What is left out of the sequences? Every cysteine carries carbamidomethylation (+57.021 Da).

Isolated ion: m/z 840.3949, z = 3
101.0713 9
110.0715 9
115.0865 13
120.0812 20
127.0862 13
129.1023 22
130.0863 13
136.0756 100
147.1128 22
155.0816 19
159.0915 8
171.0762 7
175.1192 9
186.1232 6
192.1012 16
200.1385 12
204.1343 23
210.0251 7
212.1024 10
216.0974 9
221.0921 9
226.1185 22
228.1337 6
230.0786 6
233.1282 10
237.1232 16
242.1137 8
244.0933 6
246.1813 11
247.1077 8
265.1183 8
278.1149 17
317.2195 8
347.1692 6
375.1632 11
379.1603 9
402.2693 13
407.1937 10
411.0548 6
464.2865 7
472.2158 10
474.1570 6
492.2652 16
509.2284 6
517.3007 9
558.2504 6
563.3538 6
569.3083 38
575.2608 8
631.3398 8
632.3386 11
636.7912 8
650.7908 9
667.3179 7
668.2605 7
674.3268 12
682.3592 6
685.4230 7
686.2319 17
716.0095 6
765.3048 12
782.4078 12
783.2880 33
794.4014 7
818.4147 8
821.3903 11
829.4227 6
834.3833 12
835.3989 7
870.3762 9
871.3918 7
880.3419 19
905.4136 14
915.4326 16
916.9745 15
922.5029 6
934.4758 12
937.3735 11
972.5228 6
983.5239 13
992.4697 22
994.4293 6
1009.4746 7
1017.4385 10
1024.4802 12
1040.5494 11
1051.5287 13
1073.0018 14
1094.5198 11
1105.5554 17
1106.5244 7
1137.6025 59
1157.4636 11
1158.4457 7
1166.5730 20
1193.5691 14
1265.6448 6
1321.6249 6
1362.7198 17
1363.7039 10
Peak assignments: 147.11 (y1); 204.13 (y2); 317.22 (y3); 464.29 (y4); 563.35 (y5); 983.52 (y9); 492.27 (y9(2+)); 1040.55 (y10); 1137.60 (y11); 569.31 (y11(2+)); 1265.64 (y12); 1362.72 (y13); 1024.48 (y19(2+)); 1073.00 (y20(2+)); 221.09 (b2); 278.11 (b3); 375.16 (b4); 472.22 (b5); 870.38 (b8); 1157.46 (b11); 129.10 (y1-18); 130.09 (y1-17); 186.12 (y2-18); 347.17 (a4); 834.38 (parent-18(3+)); 212.10 (int(GGP)); 407.19 (int(PPPD)); 575.26 (int(PGPGHE)); 667.32 (int(PGHEVF)); 101.07 (immonium Q); 110.07 (immonium H); 120.08 (immonium F); 136.08 (immonium Y); 159.09 (immonium W)
Likeliest peptide: YGGPPPDWGDDPQPGPGHEVFIGK (99%)
Mods: none
Formula: C116H159N29O35
Error: +3.0 ppm
Matched intensity: 44%
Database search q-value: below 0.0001
Precursor neutral mass: 2518.163 Da
Order not shown by the fragments: Y1-G2, P6-W8, G9-D11, P16-E19

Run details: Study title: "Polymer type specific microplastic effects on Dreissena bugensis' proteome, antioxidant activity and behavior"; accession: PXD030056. The analysed material came from Dreissena rostriformis bugensis. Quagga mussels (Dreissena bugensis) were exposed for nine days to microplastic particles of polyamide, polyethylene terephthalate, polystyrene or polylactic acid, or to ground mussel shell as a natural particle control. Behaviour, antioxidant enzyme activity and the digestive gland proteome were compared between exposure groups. Conditions of this sample: material: digestive gland. Digestion was done with trypsin. Mass spectrometer used: Q Exactive HF-X.